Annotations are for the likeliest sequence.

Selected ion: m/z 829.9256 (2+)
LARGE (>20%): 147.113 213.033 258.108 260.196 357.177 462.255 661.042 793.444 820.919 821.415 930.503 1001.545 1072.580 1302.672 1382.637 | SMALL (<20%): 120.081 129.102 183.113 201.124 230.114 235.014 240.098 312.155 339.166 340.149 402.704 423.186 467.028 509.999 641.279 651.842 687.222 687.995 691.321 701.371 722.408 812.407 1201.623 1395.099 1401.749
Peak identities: y1 +K = 147.113, y2 +L = 260.196, y4 +SD = 462.255, y6 +FI = 722.408, y7 +A = 793.444, y8 +H = 930.503, y9 +A = 1001.545, y10 +A = 1072.580, y11 +E = 1201.623, y12 +T = 1302.672, y12²⁺ = 651.842, y13 +V = 1401.749, y13²⁺ = 701.371, b2 +QE = 258.108, b3 +V = 357.177, y1-H2O = 129.102, b2-H2O = 240.098, b3-H2O = 339.166, b3-NH3 = 340.149, b6-NH3 = 641.279, b13-NH3 = 1382.637, b13-H2O²⁺ = 691.321, a2 = 230.114, p-H2O²⁺ = 820.919, p-NH3²⁺ = 821.415, VT-H2O internal = 183.113, VT internal = 201.124, F immonium = 120.081
Best match: QEVTEAAHAFISDLK, probability 99%
Modified residues: none
Molecular formula: C73H115N19O25
Monoisotopic mass: 1657.8312 Da
Mass error: +3.3 ppm
Precursor neutral mass: 1657.837 Da

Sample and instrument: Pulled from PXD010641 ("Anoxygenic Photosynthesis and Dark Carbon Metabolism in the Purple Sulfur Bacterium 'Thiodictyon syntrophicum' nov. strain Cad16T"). Sampled organism(s): Candidatus Thiodictyon syntrophicum str. Cad16. Recorded for this sample: strain: Cad16T; genome: GCA_002813775.1; material: cells from in situ dialysis bag culture; medium: autotrophic Pfennig's medium II; setting: Lake Cadagno chemocline, in situ. Digestion was done with trypsin. Which instrument and fragmentation? Q Exactive and HCD.